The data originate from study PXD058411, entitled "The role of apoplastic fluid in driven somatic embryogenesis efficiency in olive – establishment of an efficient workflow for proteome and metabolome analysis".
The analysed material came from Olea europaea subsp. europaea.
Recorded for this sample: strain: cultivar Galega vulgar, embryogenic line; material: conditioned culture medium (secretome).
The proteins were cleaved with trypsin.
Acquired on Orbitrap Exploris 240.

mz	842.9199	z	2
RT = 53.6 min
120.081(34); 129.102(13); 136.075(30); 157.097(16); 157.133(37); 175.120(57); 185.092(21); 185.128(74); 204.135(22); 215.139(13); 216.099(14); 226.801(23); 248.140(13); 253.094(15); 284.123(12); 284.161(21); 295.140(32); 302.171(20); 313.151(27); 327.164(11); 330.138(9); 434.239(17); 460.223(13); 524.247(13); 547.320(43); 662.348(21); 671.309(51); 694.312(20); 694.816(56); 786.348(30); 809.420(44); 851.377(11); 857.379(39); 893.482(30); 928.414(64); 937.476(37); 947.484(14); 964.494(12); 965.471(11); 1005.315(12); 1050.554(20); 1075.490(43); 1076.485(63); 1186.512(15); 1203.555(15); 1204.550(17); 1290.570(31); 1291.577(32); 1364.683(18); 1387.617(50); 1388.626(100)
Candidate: IALPSQFAADFSFDR (confidence 99%)
Modifications: none
Chemical formula: C78H113N19O23
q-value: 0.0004
Species: Olea europaea
Precursor neutral mass: 1683.825 Da
Residues whose order the peaks leave open: I1-A2, S12-D14
Fragment assignments:
120.081: F immonium
157.133: a2
175.120: y1
185.128: b2
295.140: internal PSQ-H2O
313.151: internal PSQ
460.223: internal PSQF
524.247: y4
671.309: y5
694.312: y12²⁺
786.348: y6
857.379: y7
928.414: y8
1075.490: y9
1186.512: y10-NH3
1203.555: y10
1204.550: y10+i
1290.570: y11
1291.577: y11+i
1387.617: y12